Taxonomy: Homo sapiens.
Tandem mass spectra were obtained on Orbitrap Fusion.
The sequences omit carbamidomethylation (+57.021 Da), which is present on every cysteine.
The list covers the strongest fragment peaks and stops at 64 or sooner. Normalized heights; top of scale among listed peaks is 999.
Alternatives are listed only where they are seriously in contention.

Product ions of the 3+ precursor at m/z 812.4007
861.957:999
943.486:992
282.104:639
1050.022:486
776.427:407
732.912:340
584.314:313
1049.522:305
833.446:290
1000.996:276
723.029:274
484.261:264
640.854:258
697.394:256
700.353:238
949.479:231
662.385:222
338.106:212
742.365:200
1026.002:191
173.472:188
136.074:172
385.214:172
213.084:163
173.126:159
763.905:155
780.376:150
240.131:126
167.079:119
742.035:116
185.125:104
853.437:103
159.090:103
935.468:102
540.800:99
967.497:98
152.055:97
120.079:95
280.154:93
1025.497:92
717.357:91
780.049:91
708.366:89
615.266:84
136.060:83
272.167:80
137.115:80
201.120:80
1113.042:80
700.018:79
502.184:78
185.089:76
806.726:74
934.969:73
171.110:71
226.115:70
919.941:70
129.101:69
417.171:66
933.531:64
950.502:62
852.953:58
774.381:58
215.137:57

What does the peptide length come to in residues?
22 residues.

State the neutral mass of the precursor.
2434.180 Da, from (m/z − 1.00728) × 3.

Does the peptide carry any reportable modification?
Yep: phosphorylation on S3, a heavy SILAC label on R18 and a heavy SILAC label on R22.

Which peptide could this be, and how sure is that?
#1 LGS[+79.9663]PDYGNSALLSLPGYR[+10.0083]PTTR[+10.0083], 0.99

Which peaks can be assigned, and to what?
y_1 185.125
y_4 484.261
y_8 967.497
y_9²⁺ 540.800
y_10²⁺ 584.314
y_11²⁺ 640.854
y_12²⁺ 697.394
y_13²⁺ 732.912
y_14²⁺ 776.427
y_15²⁺ 833.446
y_16²⁺ 861.957
y_17²⁺ 943.486
y_18²⁺ 1000.996
y_19²⁺ 1049.522
y_19³⁺ 700.018
b_2 171.110
b_3 338.106
y_7-NH3 853.437
y_8-H2O 949.479
y_16-H2O²⁺ 852.953
y_17-NH3²⁺ 934.969
b_3-H3PO4 240.131
b_6-H3PO4 615.266
int(LS-CO) 173.126
int(PD-CO) 185.089
int(LS) 201.120
int(PD) 213.084
immonium Y 136.074
y_17-NH3²⁺ isotope 935.468
y_19²⁺ isotope 1050.022